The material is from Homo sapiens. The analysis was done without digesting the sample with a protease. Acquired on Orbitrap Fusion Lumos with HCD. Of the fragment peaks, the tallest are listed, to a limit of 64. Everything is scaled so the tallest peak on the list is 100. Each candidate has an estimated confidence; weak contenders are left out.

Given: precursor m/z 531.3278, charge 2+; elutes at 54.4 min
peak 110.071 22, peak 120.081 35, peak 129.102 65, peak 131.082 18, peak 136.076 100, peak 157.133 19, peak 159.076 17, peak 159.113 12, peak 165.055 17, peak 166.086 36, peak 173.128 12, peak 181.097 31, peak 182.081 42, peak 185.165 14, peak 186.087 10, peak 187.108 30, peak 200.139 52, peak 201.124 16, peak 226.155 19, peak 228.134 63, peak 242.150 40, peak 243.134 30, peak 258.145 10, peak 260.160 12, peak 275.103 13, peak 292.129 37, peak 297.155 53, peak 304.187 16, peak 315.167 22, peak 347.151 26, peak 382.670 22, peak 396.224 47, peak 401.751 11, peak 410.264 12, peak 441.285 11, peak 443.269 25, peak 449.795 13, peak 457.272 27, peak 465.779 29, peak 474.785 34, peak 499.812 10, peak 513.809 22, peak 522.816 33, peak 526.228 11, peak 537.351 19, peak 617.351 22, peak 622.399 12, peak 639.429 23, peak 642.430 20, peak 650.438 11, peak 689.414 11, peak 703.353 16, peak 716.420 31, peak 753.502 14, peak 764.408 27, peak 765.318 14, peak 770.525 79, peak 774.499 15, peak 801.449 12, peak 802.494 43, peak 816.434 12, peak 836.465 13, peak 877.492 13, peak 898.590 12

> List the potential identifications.
YQKRLLQL
Estimated confidence: 0.99
Next best: nothing close

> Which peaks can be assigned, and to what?
136.076 immonium Y; 242.150 y2-H2O; 243.134 y2-NH3; 260.160 y2; 275.103 b2-NH3; 292.129 b2; 401.751 b6 2+; 441.285 y7-NH3 2+; 449.795 y7 2+; 457.272 b7-NH3 2+; 465.779 b7 2+; 522.816 prec-NH3 2+; 642.430 y5; 689.414 b5; 753.502 y6-NH3; 770.525 y6; 774.499 a6; 802.494 b6; 898.590 y7

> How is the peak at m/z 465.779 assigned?
m/z 465.779 represents b7 2+, namely the first 7 residues (YQKRLLQ), charge 2+.

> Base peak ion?
m/z 136.076 is identified as immonium Y, representing the immonium ion of tyrosine.